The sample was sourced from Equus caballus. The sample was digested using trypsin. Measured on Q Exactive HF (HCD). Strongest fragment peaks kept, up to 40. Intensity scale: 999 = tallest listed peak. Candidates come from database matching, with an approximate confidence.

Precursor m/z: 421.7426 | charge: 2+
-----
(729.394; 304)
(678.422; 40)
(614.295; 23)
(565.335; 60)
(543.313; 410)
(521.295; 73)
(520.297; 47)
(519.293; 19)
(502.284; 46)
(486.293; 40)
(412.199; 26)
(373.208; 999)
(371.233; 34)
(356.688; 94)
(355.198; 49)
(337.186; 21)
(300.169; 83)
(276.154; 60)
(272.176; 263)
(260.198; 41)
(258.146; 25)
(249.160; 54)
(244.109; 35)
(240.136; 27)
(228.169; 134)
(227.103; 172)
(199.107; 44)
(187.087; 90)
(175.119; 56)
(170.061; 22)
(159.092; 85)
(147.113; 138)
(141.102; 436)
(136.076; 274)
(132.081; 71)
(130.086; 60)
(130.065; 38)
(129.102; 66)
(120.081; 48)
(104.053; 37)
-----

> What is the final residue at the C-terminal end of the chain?
Lysine, K.

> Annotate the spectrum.
y1 (147.113), y2 (276.154), y3 (373.208), y4 (486.293), y5 (543.313), y6 (729.394), b2 (300.169), y1-18 (129.102), y1-17 (130.086), y2-18 (258.146), y3-18 (355.198), y6-17^2+ (356.688), a2 (272.176), internal PE-28 (199.107), internal PE (227.103), internal WG (244.109), W immonium (159.092)

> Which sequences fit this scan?
LWGIPEK, secure, 99%

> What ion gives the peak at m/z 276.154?
m/z 276.154 = y2; the last 2 residues (EK), charge 1+.

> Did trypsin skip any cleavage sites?
The peptide contains none.